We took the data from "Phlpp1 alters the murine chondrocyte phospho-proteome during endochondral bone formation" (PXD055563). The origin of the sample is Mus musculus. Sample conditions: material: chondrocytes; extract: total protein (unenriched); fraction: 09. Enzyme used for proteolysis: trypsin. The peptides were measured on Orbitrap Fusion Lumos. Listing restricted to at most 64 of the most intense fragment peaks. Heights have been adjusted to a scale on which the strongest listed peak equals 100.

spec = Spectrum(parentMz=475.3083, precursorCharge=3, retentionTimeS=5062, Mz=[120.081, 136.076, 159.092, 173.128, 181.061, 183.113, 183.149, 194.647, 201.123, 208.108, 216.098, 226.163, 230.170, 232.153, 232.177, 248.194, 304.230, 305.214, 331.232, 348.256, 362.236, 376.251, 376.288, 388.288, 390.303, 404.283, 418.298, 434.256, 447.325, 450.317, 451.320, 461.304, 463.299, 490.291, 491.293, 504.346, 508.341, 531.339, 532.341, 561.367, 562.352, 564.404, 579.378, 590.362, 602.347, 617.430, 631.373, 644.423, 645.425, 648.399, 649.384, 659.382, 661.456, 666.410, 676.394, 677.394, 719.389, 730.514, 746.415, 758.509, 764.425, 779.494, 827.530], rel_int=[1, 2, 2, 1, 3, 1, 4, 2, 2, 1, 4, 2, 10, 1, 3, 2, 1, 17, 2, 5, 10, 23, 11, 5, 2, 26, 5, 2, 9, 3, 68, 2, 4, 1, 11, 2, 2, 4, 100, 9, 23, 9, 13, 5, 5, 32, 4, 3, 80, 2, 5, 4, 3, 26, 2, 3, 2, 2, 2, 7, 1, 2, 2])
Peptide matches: {"[+304.2071]-VAGLLSQK[+304.2071]": "98%"}
Modifications: a TMTpro tag on the N-terminus and a TMTpro tag on K8; Theoretical neutral mass: 1422.9055 Da; Error: -1.7 ppm; Bond coverage: 6 of 7; Source protein: Cation-independent mannose-6-phosphate receptor (Igf2r, Q07113); Location: 1287-1294; Organism: Mus musculus; Measured neutral mass: 1422.903 Da; Residues whose order the peaks leave open: A2-G3
Labelled peaks: b3+ 532.341 | b4+ 645.425 | y1+ 451.320 | a4+ 617.430 | b1+ 404.283 | y3+ 666.410 | y2-NH3+ 562.352 | cleaved tag 305.214 | y2+ 579.378 | a1+ 376.288 | y2-H2O+ 561.367 | a2+ 447.325 | b5+ 758.509 | y3-NH3+ 649.384 | SQ internal 216.098 | LS internal 201.123 | y3-H2O+ 648.399 | y1++ 226.163 | a5+ 730.514 | b6-H2O+ 827.530 | a3+ 504.346 | y4+ 779.494 | LS-CO internal 173.128 | LS-H2O internal 183.113